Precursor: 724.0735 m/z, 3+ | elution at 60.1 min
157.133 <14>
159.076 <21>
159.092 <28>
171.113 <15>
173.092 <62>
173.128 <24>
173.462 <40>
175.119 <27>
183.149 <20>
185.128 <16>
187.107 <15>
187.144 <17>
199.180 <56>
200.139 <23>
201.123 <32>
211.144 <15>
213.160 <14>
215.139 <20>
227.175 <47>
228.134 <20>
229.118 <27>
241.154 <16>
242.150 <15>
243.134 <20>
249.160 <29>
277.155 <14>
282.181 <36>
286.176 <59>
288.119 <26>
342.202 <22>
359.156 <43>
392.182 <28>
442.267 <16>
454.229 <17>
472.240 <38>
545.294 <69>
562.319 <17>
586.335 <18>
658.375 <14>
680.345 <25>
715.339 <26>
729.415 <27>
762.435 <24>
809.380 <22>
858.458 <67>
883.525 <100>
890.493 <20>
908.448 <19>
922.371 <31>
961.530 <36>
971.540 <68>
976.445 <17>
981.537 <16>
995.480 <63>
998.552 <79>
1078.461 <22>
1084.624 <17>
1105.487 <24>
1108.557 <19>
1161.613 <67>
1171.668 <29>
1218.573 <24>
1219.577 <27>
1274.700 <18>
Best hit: IGTQLGSIQTPIAQSLTTNVK - 0.90
Modified residues: none
Calculated mass: 2169.2005 Da
Precursor mass error: -0.8 ppm
Matched intensity: 13%
Bond coverage: 6 of 20
Precursor neutral mass: 2169.199 Da
Order not shown by the fragments: I1-G2, T3-T10, P11-I12, S15-L16, T17-K21
What each peak is: b2 (171.113), y5-NH3 (545.294), y5 (562.319), y11²⁺ (586.335), y6-NH3 (658.375), y7 (762.435), y8 (890.493), y9 (961.530), b10-H2O (981.537), y11 (1171.668)

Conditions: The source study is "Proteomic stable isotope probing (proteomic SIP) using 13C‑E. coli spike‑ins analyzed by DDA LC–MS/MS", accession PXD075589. Recorded for this sample: organism: mouse gut microbiome with Escherichia coli spike-in; material: feces peptides spiked with E. coli peptides; treatment: 13C-labeled E. coli peptide spike-in; dose: 2 atom% 13C. Protein cleavage by trypsin. Acquisition details: instrument Orbitrap Fusion, fragmentation HCD.